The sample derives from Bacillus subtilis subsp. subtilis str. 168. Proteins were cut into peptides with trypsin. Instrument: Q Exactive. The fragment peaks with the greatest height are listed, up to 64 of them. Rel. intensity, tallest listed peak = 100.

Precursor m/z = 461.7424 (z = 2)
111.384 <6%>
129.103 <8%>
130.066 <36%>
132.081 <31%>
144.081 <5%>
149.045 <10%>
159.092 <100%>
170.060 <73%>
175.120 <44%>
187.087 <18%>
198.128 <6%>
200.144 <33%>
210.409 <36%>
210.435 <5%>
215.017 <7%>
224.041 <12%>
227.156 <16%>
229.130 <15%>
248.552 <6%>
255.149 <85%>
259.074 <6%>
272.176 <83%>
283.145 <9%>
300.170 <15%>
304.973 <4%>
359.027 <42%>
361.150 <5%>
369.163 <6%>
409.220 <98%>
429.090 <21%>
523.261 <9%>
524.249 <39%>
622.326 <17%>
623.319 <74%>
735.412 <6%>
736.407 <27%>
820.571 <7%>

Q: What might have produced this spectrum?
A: WLVN[Deamidated]YAR
ID confidence: 0.99

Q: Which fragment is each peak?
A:
| m/z | ion |
|---|---|
| 159.092 | Imm-W |
| 175.120 | y1 |
| 229.130 | y2-NH3 |
| 272.176 | a2 |
| 300.170 | b2 |
| 409.220 | y3 |
| 524.249 | y4 |
| 623.319 | y5 |
| 736.407 | y6 |

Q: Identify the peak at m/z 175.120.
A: Ion: y1. m/z: 175.120. Corresponds to the last residue (R), charge 1+.